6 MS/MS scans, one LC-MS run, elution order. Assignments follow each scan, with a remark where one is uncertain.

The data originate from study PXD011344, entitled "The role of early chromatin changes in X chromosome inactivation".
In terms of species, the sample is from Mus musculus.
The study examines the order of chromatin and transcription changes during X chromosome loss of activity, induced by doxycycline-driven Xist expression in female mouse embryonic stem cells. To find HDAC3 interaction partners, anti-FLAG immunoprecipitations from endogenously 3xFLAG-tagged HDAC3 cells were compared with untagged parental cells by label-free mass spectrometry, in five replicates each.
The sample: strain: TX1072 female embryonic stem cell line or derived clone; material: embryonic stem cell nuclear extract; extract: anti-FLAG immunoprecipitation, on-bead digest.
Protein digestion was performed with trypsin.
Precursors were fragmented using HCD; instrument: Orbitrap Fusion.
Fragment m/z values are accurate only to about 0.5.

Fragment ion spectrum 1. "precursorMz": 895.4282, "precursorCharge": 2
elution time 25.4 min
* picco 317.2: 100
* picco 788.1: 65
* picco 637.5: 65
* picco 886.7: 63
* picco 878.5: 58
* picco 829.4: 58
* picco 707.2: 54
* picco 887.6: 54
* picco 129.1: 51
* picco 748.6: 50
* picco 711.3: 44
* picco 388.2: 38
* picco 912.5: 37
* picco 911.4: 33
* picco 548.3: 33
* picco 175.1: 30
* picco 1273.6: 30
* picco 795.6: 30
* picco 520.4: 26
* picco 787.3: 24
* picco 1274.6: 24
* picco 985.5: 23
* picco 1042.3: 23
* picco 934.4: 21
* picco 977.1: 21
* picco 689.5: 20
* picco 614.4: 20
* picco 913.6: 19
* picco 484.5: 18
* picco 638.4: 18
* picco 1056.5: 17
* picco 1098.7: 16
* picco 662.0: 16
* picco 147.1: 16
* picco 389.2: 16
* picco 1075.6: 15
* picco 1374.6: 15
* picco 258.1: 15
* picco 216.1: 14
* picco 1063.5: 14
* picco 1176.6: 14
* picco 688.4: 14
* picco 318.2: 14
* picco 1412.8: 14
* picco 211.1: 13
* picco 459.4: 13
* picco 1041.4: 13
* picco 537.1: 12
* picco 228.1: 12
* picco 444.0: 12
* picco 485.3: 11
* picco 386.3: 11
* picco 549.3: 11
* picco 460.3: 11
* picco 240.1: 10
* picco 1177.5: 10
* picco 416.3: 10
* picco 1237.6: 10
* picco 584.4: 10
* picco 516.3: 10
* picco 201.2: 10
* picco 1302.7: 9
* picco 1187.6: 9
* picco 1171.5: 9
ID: AREQELEACSQELQR
Est. probability: 90%
Other candidates: none in contention
Ion assignments:
| m/z | ion |
|---|---|
| 175.1 | y(1) |
| 416.3 | y(3) |
| 934.4 | y(8) |
| 1063.5 | y(9) |
| 1176.6 | y(10) |
| 228.1 | b(2) |
| 614.4 | b(5) |
| 1374.6 | b(12) |
| 211.1 | b(2)-NH3 |
| 886.7 | parent-H2O²⁺ |
| 1177.5 | y(10)+i |

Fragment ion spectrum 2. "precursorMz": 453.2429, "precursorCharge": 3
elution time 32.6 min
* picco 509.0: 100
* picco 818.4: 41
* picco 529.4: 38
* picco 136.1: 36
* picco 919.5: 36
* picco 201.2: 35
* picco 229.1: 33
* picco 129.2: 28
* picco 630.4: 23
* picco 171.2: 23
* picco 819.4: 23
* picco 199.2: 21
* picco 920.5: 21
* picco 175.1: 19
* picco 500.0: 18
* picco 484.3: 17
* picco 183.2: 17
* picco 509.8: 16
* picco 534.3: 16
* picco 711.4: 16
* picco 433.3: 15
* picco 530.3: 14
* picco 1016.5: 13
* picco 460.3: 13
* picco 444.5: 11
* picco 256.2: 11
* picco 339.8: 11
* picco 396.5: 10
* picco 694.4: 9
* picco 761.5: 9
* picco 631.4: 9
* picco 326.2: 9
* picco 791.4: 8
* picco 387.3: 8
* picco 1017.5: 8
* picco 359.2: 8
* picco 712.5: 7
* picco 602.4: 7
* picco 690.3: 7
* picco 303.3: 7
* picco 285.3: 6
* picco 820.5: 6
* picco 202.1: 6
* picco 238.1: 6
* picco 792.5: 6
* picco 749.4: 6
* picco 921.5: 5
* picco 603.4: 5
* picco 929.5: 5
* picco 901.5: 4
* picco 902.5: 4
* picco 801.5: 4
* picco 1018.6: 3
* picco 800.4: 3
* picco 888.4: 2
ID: LDIPTGMTPERK
Est. probability: 99%
Other candidates: none in contention
Ion assignments:
| m/z | ion |
|---|---|
| 303.3 | y(2) |
| 529.4 | y(4) |
| 630.4 | y(5) |
| 761.5 | y(6) |
| 818.4 | y(7) |
| 919.5 | y(8) |
| 460.3 | y(8)²⁺ |
| 1016.5 | y(9) |
| 509.0 | y(9)²⁺ |
| 339.8 | y(9)³⁺ |
| 229.1 | b(2) |
| 129.2 | y(1)-H2O |
| 800.4 | y(7)-H2O |
| 901.5 | y(8)-H2O |
| 500.0 | y(9)-H2O²⁺ |
| 201.2 | a(2) |
| 530.3 | y(4)+i |
| 631.4 | y(5)+i |
| 819.4 | y(7)+i |
| 920.5 | y(8)+i |
| 1017.5 | y(9)+i |

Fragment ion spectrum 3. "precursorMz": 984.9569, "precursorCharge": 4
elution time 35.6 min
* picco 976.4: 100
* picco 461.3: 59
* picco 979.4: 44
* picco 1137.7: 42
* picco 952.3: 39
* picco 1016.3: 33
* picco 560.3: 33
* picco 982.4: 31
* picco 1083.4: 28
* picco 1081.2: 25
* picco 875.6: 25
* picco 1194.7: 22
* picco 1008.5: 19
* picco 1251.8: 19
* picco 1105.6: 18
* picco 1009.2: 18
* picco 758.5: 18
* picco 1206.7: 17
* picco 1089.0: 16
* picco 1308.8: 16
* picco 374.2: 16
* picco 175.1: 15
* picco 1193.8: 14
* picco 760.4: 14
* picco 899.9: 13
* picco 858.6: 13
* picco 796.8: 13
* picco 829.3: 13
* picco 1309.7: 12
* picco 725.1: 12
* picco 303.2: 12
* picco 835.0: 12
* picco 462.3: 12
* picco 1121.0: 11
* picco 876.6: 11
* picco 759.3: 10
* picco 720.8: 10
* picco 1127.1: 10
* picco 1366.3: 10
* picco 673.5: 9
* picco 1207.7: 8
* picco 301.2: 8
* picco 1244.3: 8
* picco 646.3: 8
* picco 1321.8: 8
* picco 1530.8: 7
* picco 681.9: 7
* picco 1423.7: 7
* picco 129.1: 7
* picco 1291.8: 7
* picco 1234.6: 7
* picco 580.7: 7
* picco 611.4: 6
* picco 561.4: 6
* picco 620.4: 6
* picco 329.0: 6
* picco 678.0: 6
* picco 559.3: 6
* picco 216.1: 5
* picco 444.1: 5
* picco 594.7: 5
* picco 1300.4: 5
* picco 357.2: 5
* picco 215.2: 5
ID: TGGIGDSRPPSFHPHASGGSQENLDNDTETDSLVSAQR
Est. probability: 99%
Other candidates: none in contention
Ion assignments:
| m/z | ion |
|---|---|
| 175.1 | y(1) |
| 303.2 | y(2) |
| 374.2 | y(3) |
| 461.3 | y(4) |
| 560.3 | y(5) |
| 673.5 | y(6) |
| 760.4 | y(7) |
| 875.6 | y(8) |
| 976.4 | y(9) |
| 1105.6 | y(10) |
| 1206.7 | y(11) |
| 1321.8 | y(12) |
| 216.1 | b(3) |
| 952.3 | b(20)²⁺ |
| 1016.3 | b(21)²⁺ |
| 720.8 | b(22)³⁺ |
| 1137.7 | b(23)²⁺ |
| 796.8 | b(24)³⁺ |
| 1251.8 | b(25)²⁺ |
| 835.0 | b(25)³⁺ |
| 1308.8 | b(26)²⁺ |
| 1366.3 | b(27)²⁺ |
| 1089.0 | b(32)³⁺ |
| 357.2 | y(3)-NH3 |
| 1008.5 | b(11)-NH3 |
| 1291.8 | b(13)-H2O |
| 301.2 | a(4) |
| 899.9 | b(19)-NH3²⁺ or b(19)-H2O²⁺ |
| 462.3 | y(4)+i |
| 561.4 | y(5)+i |
| 876.6 | y(8)+i |
| 1207.7 | y(11)+i |

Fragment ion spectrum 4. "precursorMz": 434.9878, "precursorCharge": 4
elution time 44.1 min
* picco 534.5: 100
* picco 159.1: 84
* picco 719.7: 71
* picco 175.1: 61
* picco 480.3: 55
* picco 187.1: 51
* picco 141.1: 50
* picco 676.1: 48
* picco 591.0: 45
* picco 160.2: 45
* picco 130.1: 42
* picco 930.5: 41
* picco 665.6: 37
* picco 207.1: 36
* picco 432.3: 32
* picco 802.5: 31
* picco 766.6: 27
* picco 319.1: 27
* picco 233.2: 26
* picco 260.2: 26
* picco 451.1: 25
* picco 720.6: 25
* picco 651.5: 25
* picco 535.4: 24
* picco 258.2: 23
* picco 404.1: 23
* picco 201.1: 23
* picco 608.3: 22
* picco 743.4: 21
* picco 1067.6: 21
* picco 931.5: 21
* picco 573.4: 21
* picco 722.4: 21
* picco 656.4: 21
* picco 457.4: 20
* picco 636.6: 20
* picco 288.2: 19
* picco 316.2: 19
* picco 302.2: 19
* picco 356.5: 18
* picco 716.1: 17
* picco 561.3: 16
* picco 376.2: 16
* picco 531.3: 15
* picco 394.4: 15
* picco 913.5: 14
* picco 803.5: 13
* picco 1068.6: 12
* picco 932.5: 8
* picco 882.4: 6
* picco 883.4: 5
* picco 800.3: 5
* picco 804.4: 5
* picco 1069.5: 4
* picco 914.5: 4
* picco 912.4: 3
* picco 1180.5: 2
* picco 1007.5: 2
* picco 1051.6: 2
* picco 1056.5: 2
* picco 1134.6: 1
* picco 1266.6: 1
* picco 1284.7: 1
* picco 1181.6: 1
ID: GELSGLLHQLQEKER
Est. probability: 99%
Other candidates: none in contention
Ion assignments:
| m/z | ion |
|---|---|
| 175.1 | y(1) |
| 432.3 | y(3) |
| 561.3 | y(4) |
| 802.5 | y(6) |
| 930.5 | y(7) |
| 1067.6 | y(8) |
| 534.5 | y(8)²⁺ |
| 356.5 | y(8)³⁺ |
| 591.0 | y(9)²⁺ |
| 394.4 | y(9)³⁺ |
| 676.1 | y(11)²⁺ |
| 451.1 | y(11)³⁺ |
| 719.7 | y(12)²⁺ |
| 480.3 | y(12)³⁺ |
| 187.1 | b(2) |
| 404.1 | b(8)²⁺ |
| 912.4 | y(7)-H2O |
| 913.5 | y(7)-NH3 |
| 159.1 | a(2) |
| 803.5 | y(6)+i |
| 914.5 | y(7)-NH3+i |
| 931.5 | y(7)+i |
| 1068.6 | y(8)+i |

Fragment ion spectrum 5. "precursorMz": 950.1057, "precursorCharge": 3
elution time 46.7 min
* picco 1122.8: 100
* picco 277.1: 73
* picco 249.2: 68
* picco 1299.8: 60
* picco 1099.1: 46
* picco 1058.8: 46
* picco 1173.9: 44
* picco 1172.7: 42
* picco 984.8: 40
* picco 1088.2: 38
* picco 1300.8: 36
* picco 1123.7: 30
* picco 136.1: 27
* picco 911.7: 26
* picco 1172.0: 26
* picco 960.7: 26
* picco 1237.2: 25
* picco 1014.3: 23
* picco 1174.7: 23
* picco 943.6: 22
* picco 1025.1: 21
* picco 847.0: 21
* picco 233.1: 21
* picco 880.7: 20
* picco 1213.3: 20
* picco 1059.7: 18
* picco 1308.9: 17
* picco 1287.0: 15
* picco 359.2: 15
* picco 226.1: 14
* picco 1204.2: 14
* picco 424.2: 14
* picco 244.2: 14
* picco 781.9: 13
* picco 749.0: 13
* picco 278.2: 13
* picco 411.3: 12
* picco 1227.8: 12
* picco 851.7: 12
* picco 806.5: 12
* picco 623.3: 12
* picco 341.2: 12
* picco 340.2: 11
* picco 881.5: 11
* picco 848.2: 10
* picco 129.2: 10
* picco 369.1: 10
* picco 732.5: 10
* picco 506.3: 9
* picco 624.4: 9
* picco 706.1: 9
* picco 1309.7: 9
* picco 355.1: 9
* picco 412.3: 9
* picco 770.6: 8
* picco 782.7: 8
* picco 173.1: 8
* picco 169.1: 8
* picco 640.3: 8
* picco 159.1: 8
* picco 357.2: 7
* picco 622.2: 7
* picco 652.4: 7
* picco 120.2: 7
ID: LYFPESSGHHSNNSLSQTEQVEGSIT
Est. probability: 90%
Other candidates: none in contention
Ion assignments:
| m/z | ion |
|---|---|
| 233.1 | y(2) |
| 506.3 | y(5) |
| 984.8 | y(18)²⁺ |
| 1213.3 | y(23)²⁺ |
| 1287.0 | y(24)²⁺ |
| 277.1 | b(2) |
| 424.2 | b(3) |
| 881.5 | b(8) |
| 943.6 | b(17)²⁺ |
| 1058.8 | b(19)²⁺ |
| 706.1 | b(19)³⁺ |
| 1122.8 | b(20)²⁺ |
| 749.0 | b(20)³⁺ |
| 1172.0 | b(21)²⁺ |
| 781.9 | b(21)³⁺ |
| 1308.9 | b(24)²⁺ |
| 359.2 | y(4)-H2O |
| 1204.2 | y(23)-H2O²⁺ |
| 770.6 | b(14)-H2O²⁺ |
| 1299.8 | b(24)-H2O²⁺ |
| 249.2 | a(2) |
| 136.1 | imm Y |

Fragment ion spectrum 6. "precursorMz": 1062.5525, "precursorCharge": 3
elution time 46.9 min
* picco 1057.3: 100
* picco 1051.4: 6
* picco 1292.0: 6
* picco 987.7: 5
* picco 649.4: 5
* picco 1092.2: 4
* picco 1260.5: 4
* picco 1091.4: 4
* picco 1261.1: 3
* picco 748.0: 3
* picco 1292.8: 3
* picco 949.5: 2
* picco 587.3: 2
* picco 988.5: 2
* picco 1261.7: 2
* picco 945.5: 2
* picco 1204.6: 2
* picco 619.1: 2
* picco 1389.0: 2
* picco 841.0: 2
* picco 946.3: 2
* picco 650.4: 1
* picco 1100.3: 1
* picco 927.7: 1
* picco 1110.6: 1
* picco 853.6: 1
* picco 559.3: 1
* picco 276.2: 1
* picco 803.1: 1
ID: QPALGHPGQRPDKEPNLAYEPQLPYIEK
Est. probability: 60%
Other candidates: none in contention
Ion assignments:
| m/z | ion |
|---|---|
| 276.2 | y(2) |
| 649.4 | y(5) |
| 1292.0 | y(22)²⁺ |
| 1261.7 | y(10)-H2O |
| 587.3 | b(6)-NH3 |
| 650.4 | y(5)+i |